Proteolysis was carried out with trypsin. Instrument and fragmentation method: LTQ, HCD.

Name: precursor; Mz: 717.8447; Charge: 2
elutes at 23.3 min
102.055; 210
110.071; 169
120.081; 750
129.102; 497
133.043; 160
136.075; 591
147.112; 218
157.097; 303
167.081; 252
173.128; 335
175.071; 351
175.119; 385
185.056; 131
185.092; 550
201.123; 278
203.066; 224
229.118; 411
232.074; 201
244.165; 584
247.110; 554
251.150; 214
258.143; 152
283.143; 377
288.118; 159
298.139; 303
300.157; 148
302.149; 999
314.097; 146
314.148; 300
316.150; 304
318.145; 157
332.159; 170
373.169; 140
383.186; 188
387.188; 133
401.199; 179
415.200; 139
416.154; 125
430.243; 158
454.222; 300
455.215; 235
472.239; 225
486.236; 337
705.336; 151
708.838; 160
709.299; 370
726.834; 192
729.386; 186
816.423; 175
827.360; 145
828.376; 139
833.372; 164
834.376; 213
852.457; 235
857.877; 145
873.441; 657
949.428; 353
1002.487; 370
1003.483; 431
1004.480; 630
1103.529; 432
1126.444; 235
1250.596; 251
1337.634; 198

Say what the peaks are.
175.119: y1 | 430.243: y4 | 729.386: y7 | 816.423: y8 | 873.441: y9 | 1002.487: y10 | 1103.529: y11 | 1250.596: y12 | 1337.634: y13 | 185.092: b2 | 332.159: b3 | 167.081: b2-H2O | 314.148: b3-H2O | 415.200: b4-H2O | 157.097: a2 | 708.838: parent-H2O^2 | 258.143: int(SGL) | 288.118: int(TEG) | 300.157: int(GLE) | 387.188: int(SGLE) | 401.199: int(LEAS) | 102.055: E immonium | 120.081: F immonium | 1003.483: y10 iso1

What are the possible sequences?
- PSFTEGSGLEASPR [99%]